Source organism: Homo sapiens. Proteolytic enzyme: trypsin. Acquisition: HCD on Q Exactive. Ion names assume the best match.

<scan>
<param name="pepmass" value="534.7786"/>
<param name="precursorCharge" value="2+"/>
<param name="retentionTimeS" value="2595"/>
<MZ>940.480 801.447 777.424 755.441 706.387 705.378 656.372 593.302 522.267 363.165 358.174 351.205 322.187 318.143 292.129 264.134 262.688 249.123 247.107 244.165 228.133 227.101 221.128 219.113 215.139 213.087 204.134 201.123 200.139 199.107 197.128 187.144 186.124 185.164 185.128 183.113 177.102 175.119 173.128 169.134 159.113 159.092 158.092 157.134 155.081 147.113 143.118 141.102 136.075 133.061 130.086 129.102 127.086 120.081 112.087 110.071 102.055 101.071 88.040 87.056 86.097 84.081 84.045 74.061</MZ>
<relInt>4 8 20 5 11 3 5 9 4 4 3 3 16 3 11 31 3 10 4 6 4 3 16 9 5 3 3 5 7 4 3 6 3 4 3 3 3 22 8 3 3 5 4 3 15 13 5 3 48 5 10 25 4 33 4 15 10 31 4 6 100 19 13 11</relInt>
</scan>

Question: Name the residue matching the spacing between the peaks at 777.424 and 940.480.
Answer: Delta = 163.056; match: tyrosine (Y) (residue mass 163.063).

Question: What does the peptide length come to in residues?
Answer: Residues: 9.

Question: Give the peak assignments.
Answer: 175.119 -> y1 +R, 522.267 -> y4 +FAE, 593.302 -> y5 +A, 706.387 -> y6 +L, 777.424 -> y7 +A, 940.480 -> y8 +Y, 292.129 -> b2 +(cam)-AY, 363.165 -> b3 +A, 158.092 -> y1-NH3, 358.174 -> y3-NH3, 101.071 -> a1, 264.134 -> a2, 157.134 -> internal AL-CO, 185.128 -> internal AL, 219.113 -> internal AF, 84.045 -> immonium E-H2O, 86.097 -> immonium L/I, 102.055 -> immonium E, 112.087 -> immonium R-NH3, 120.081 -> immonium F, 136.075 -> immonium Y

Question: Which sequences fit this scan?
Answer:
1) (cam)-AYALAFAER, good, 85%
2) other, speculative, 15%

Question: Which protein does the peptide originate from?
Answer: Peroxisomal multifunctional enzyme type 2 (HSD17B4, P51659), residues 24 to 32.